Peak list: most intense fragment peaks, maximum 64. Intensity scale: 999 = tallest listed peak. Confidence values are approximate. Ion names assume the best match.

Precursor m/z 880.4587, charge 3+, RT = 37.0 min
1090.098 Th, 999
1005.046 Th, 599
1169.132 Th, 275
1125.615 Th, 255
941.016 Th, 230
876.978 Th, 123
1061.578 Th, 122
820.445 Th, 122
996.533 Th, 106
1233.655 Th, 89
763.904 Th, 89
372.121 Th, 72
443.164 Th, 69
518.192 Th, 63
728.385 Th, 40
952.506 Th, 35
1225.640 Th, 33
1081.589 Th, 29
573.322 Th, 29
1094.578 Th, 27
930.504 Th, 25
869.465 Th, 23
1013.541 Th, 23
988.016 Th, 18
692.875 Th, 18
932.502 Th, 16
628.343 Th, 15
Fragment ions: b3-H2O (372.12) | b5 (518.19) | y11++ (628.34) | y13++ (728.39) | y14++ (763.90) | y15++ (820.45) | y17-NH3++ (932.50) | y17++ (941.02) | y18-NH3++ (996.53) | y18++ (1005.05) | y19++ (1061.58) | y20++ (1090.10) | y21++ (1125.62) | y22++ (1169.13) | y23++ (1233.66)
What it could be:
1. (+42.01)-MESAGIQQLLAAEREAQQIVNAAR, 0.99
Modified residues: acetylation on the N-terminus
Explained intensity: 87%
Bond coverage: 11 of 23
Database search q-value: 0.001
Protein match: V-type proton ATPase subunit G2 (VHA-G2, O82629)
Residues: 1-24
Taxon: Arabidopsis thaliana
Measured neutral mass: 2638.354 Da
Stretches of unproven order: Q8-L9, A12-E13, R14-R24

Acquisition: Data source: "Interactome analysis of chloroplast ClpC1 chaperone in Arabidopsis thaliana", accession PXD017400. The biological material was derived from Arabidopsis thaliana. Recorded for this sample: material: rosette leaf, StrepTactin affinity eluate. The protein sample was treated with trypsin for digestion. The instrument in this experiment was Q Exactive.